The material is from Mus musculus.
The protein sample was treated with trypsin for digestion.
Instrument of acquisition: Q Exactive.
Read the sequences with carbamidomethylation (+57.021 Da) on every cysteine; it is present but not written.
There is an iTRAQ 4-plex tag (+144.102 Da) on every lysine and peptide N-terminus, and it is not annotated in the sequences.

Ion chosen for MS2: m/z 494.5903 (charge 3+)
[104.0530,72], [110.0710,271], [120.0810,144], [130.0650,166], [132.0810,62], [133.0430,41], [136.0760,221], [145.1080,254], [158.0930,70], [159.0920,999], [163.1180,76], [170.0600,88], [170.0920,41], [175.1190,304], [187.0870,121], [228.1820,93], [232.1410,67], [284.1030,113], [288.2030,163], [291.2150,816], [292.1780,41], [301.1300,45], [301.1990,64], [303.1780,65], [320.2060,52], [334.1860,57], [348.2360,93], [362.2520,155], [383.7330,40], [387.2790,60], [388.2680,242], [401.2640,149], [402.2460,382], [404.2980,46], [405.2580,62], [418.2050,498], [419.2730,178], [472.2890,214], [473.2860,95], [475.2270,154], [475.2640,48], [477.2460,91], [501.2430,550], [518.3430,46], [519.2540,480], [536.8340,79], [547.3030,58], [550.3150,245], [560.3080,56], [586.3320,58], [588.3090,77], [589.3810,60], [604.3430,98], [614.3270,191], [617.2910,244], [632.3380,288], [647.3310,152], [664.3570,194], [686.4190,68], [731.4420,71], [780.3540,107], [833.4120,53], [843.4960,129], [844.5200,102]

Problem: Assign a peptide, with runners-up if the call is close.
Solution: SADTLWNMQK - 0.90

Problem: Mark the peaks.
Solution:
y1	291.2150
y2	419.2730
y3	550.3150
y4	664.3570
b1	232.1410
b2	303.1780
b3	418.2050
b4	519.2540
b5	632.3380
y2-H2O	401.2640
y2-NH3	402.2460
y4-NH3	647.3310
y5-NH3	833.4120
b4-H2O	501.2430
b5-H2O	614.3270
a5	604.3430
WN internal	301.1300
M immonium	104.0530
W immonium	159.0920
tag ion	145.1080